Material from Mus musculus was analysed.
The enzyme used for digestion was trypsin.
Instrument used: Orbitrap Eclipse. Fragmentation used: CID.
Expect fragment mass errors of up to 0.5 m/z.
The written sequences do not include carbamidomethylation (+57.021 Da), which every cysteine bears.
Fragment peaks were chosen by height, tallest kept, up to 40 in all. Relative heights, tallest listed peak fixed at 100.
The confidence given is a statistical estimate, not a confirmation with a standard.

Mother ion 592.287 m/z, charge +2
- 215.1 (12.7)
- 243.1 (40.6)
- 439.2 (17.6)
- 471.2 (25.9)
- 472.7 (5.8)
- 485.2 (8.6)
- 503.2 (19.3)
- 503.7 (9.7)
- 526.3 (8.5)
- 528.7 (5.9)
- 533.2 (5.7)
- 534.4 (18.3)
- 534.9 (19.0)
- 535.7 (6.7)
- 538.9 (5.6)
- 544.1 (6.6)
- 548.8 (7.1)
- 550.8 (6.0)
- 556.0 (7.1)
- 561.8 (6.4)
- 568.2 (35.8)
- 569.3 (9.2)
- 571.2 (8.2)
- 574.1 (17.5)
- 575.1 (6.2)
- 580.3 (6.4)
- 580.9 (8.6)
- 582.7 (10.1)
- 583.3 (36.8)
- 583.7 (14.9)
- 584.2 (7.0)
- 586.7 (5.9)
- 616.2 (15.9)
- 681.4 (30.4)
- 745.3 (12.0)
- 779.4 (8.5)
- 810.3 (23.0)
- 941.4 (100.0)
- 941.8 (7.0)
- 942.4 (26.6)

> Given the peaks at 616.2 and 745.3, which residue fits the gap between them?
The difference is 129.1, which corresponds to glutamate (E), residue mass 129.0.

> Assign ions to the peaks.
439.2 (y3), 568.2 (y4), 681.4 (y5), 810.3 (y6), 941.4 (y7), 471.2 (y7 2+), 243.1 (b2), 503.2 (b4), 616.2 (b5), 745.3 (b6), 485.2 (b4-H2O), 215.1 (a2), 583.3 (precursor-H2O 2+), 569.3 (y4 isotope)

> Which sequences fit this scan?
LEMEIETYR - 99%

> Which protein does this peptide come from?
Keratin, type I cytoskeletal 12 (Krt12, Q64291), residues 415 to 423.

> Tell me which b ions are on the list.
b2, b4, b5 and b6.

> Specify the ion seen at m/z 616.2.
The m/z 616.2 peak is b5, meaning the first 5 residues (LEMEI), charge 1+.